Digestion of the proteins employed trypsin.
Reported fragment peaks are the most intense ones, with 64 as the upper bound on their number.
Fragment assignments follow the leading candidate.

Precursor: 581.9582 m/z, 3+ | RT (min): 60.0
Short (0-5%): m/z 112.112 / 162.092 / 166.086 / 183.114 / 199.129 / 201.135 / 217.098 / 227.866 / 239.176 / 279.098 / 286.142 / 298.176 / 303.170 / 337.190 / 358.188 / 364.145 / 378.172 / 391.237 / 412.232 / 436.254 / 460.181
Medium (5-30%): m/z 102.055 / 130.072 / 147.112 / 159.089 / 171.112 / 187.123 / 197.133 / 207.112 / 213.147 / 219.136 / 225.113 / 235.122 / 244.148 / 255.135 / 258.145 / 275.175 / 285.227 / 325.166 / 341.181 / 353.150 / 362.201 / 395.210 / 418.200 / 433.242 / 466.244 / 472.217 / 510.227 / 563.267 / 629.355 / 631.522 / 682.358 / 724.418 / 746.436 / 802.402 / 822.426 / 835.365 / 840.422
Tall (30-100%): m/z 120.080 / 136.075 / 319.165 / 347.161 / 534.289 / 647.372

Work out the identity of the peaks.
  147.112 y1
  275.175 y2
  362.201 y3
  433.242 y4
  534.289 y5
  647.372 y6
  746.436 y7
  364.145 b3
  835.365 b7
  258.145 y2-NH3
  629.355 y6-H2O
  682.358 y12-NH3^2+
  217.098 b2-H2O
  207.112 a2
  286.142 int. GID
  460.181 int. SEWG
  472.217 int. WGID
  102.055 imm. E
  120.080 imm. F
  136.075 imm. Y
  159.089 imm. W

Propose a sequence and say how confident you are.
#1 FSEWGIDYVLTASQK | 0.99